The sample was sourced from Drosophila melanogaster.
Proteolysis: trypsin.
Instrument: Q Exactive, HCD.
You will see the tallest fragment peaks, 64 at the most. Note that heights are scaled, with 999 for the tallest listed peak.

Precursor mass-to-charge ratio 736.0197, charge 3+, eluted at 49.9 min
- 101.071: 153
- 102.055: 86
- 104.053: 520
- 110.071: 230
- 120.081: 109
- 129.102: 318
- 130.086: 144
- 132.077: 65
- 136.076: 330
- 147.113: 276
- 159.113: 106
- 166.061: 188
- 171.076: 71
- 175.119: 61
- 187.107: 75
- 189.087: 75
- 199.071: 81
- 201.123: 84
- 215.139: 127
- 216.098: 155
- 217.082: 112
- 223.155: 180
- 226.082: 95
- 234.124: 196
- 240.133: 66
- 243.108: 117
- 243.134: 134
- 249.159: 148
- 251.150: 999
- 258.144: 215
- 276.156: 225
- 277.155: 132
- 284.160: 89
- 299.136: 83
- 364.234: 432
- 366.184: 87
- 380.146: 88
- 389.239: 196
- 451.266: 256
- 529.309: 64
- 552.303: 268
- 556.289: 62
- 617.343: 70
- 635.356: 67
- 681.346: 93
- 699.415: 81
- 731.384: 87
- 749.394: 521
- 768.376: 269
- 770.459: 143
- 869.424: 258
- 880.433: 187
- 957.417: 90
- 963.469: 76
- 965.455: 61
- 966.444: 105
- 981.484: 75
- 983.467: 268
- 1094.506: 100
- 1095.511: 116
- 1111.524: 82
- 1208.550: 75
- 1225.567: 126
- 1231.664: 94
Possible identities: {"LHISPSNMTNQNTSEYLEK": 0.99}
Formula: C93H148N26O34S
Monoisotopic mass: 2205.0372 Da
Bonds covered: 16 of 18
Order taken from the database: L1-H2, P5-S6
Assignments:
y1 147.113
y2 276.156
y3 389.239
y4 552.303
y5 681.346
y6 768.376
y7 869.424
y8 983.467
y9 1111.524
y10 1225.567
b2 251.150
b3 364.234
b4 451.266
b6 635.356
b7 749.394
b8 880.433
b9 981.484
y1-H2O 129.102
y1-NH3 130.086
y2-H2O 258.144
y8-H2O 965.455
y8-NH3 966.444
y9-NH3 1094.506
y10-NH3 1208.550
b6-H2O 617.343
b7-H2O 731.384
b9-H2O 963.469
a2 223.155
int. TS-H2O 171.076
int. TS 189.087
int. SE-H2O 199.071
int. IS 201.123
int. LE-CO 215.139
int. TN 216.098
int. SE 217.082
int. NQ 243.108
int. LE 243.134
int. YL-CO 249.159
int. YL 277.155
int. PSN 299.136
int. SEY 380.146
immonium Q 101.071
immonium E 102.055
immonium M 104.053
immonium H 110.071
immonium Y 136.076
y9-NH3 isotope 1095.511